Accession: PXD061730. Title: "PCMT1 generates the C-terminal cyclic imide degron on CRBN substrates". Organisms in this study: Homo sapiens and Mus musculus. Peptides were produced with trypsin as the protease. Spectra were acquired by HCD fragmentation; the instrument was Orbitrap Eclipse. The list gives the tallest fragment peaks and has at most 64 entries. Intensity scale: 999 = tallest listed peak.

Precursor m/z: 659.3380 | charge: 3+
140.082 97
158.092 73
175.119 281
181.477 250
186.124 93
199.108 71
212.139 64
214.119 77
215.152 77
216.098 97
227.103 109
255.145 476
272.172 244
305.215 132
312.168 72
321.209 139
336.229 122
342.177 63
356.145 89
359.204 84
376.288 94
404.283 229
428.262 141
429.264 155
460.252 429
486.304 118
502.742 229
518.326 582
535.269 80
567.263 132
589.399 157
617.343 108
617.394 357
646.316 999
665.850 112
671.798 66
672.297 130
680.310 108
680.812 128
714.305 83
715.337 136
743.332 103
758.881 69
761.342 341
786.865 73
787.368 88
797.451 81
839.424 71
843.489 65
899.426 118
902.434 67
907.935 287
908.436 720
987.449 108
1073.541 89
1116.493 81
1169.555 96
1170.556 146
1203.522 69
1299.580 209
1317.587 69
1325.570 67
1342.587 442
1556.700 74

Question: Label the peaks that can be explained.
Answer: y1 +R = 175.119 | y2 +P = 272.172 | y3 +S = 359.204 | y4 +T = 460.252 | y6 +GE = 646.316 | y7 +N[Deamidated] = 761.342 | y9(2+) +SR = 502.742 | y10(2+) +E = 567.263 | y12(2+) +PE = 680.310 | y14(2+) +NV = 786.865 | b1 +[TMTpro]-V = 404.283 | b2 +N = 518.326 | b3 +V = 617.394 | b5 +PE = 843.489 | b9(2+) = 665.850 | b11(2+) +GE = 758.881 | y1-NH3 = 158.092 | y2-NH3 = 255.145 | y3-NH3 = 342.177 | y7-H2O = 743.332 | y8-H2O = 899.426 | y9-NH3 = 987.449 | y10-NH3 = 1116.493 | y12-NH3 = 1342.587 | y12-NH3(2+) = 671.798 | a1 = 376.288 | a3 = 589.399 | int. NV-CO = 186.124 | int. PE-CO = 199.108 | int. NV = 214.119 | int. PE = 227.103 | int. PEE = 356.145 | int. PEESRN[Deamidated] = 714.305 | whole tag = 305.215 | y12(2+) isotope = 680.812 | y14(2+) isotope = 787.368

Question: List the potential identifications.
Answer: [TMTpro]-VNVPEESRN[Deamidated]GETSPR
Estimated confidence: firm, 99%
Other possibilities: none close

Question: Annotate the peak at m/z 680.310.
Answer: What appears at m/z 680.310 is y12(2+), namely the last 12 residues (PEESRNGETSPR), charge 2+.

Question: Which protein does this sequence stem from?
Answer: Gamma-adducin (ADD3, Q9UEY8, Homo sapiens), residues 449 to 463 (not unique: other genes encoding it, 1).